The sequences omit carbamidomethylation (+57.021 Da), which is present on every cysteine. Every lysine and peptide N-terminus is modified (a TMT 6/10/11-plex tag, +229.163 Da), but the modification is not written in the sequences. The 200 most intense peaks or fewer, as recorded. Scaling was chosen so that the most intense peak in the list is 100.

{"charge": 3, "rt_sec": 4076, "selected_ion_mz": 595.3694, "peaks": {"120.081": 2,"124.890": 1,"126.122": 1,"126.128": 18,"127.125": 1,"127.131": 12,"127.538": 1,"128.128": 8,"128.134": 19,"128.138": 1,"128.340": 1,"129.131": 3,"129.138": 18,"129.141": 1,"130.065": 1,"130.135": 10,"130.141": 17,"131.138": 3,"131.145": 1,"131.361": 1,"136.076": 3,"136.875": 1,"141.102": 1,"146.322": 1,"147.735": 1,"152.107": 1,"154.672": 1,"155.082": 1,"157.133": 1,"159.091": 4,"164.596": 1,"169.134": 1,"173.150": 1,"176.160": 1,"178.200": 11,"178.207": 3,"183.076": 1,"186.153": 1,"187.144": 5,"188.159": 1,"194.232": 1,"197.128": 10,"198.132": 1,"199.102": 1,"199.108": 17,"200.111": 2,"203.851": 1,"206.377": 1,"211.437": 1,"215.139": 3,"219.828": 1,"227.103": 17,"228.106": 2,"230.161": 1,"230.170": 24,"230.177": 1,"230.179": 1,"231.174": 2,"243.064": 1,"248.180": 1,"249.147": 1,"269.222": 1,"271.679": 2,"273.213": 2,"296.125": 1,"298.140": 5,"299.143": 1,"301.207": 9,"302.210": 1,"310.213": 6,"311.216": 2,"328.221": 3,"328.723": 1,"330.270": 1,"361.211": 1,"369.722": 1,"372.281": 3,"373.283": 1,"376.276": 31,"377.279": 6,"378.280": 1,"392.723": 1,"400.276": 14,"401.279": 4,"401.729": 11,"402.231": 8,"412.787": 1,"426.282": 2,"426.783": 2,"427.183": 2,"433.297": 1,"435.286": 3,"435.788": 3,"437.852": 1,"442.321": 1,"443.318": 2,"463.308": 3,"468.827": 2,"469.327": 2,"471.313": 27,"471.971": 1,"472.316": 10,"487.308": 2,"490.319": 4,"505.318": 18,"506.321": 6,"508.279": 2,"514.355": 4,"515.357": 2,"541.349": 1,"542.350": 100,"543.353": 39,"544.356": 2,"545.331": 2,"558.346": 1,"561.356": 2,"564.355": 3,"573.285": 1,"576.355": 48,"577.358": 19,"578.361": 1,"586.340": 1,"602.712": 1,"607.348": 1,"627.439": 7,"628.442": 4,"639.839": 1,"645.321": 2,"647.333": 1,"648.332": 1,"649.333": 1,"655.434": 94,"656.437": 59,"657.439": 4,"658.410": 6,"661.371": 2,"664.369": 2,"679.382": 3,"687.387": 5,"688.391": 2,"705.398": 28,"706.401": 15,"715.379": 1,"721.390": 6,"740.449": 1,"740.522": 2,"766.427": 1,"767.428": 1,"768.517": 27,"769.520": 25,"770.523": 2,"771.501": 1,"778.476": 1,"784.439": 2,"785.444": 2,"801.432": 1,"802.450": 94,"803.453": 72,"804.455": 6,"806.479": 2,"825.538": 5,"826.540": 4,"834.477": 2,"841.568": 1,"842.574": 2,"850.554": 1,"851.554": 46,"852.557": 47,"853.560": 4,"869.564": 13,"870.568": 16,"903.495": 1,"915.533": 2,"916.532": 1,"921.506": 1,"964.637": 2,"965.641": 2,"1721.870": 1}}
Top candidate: AVAALLTIPEAEK
How sure: 0.99
Alternative assignments: none in contention
Modifications: only the fixed ones
Precursor error: +0.2 ppm
Matched intensity: 88%
Bond coverage: 12 of 12
Species: Mus musculus
Observed mass: 1783.086 Da
Order taken from the database: none
Marked peaks:
mz,ion
126.12,reporter ion
126.13,reporter ion
127.13,reporter ion
127.13,reporter ion
128.13,reporter ion
128.13,reporter ion
128.14,reporter ion
129.13,reporter ion
129.14,reporter ion
129.14,reporter ion
130.14,reporter ion
130.14,reporter ion
131.14,reporter ion
131.15,reporter ion
187.14,int(LT-CO)
197.13,int(LT-H2O)
198.13,int(LT-H2O) 13C
199.11,int(PE-CO)
200.11,int(PE-CO) 13C
215.14,int(LT)
227.10,int(PE)
228.11,int(PE) 13C
230.17,whole tag
231.17,whole tag 13C
273.21,a1
298.14,int(PEA)
299.14,int(PEA) 13C
301.21,b1
302.21,b1 13C
310.21,int(LLT-H2O)
311.22,int(LLT-H2O) 13C
328.22,int(LLT)
372.28,a2
373.28,a2 13C
376.28,y1
377.28,y1 13C
378.28,y1 13C2
392.72,y5-H2O++
400.28,b2
401.28,b2 13C
401.73,y5++
402.23,y5++ 13C
427.18,int(PEAE)
443.32,a3
471.31,b3
472.32,b3 13C
487.31,y2-H2O
505.32,y2
506.32,y2 13C
514.36,a4
515.36,a4 13C
542.35,b4
543.35,b4 13C
544.36,b4 13C2
558.35,y3-H2O
576.36,y3
577.36,y3 13C
578.36,y3 13C2
627.44,a5
628.44,a5 13C
655.43,b5
656.44,b5 13C
657.44,b5 13C2
687.39,y4-H2O
688.39,y4-H2O 13C
705.40,y4
706.40,y4 13C
740.52,a6
768.52,b6
769.52,b6 13C
770.52,b6 13C2
784.44,y5-H2O
802.45,y5
803.45,y5 13C
804.46,y5 13C2
841.57,a7
851.55,b7-H2O
852.56,b7-H2O 13C
853.56,b7-H2O 13C2
869.56,b7
915.53,y6
916.53,y6 13C
964.64,b8-H2O
965.64,b8-H2O 13C

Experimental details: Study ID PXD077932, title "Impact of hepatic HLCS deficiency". The biological source of the sample is Mus musculus. Sample conditions: run type: fraction series; material: liver; genotype: Hlcs floxed; time: 24 h fasted; tmt mix: eGFP-injected control and iCre-injected Hlcs liver knockout; fraction: 12. Digestion: trypsin. Run on Orbitrap Fusion Lumos, fragmented with HCD.